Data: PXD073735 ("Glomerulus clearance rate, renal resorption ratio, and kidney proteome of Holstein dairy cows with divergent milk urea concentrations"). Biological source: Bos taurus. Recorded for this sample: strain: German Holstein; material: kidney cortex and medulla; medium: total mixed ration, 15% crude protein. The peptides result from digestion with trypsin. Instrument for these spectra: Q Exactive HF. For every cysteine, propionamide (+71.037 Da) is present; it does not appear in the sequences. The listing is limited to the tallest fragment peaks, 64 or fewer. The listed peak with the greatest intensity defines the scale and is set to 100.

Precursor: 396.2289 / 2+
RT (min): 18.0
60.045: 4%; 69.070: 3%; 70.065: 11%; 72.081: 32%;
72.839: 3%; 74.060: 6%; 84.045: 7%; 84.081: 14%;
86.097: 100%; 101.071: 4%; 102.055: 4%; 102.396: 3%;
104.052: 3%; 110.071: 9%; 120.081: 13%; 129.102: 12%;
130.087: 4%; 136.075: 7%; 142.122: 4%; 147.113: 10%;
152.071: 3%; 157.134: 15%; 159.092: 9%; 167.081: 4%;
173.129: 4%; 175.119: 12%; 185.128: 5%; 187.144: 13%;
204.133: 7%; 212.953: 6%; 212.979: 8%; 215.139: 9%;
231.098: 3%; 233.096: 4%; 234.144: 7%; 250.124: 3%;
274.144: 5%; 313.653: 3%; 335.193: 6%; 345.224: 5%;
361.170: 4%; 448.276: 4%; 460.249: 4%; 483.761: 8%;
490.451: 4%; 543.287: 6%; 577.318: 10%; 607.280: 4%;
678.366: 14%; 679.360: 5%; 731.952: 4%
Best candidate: ITELTSK [confident, 99%]
Matched intensity: 50%; Bonds covered: 6 of 6; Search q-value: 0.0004; Protein: Uveal autoantigen with coiled-coil domains and ankyrin repeats protein (UACA, Q8HYY4); Organism: Bos taurus; Precursor neutral mass: 790.443 Da; Residues the ladder does not order: none
Identified fragments:
86.097 → L/I immonium
678.366 → y6
84.081 → K-17 immonium
187.144 → a2
129.102 → y1-18
147.113 → y1
577.318 → y5
215.139 → b2
84.045 → E-18 immonium
234.144 → y2
335.193 → y3
74.060 → T immonium
102.055 → E immonium
60.045 → S immonium
448.276 → y4
130.087 → y1-17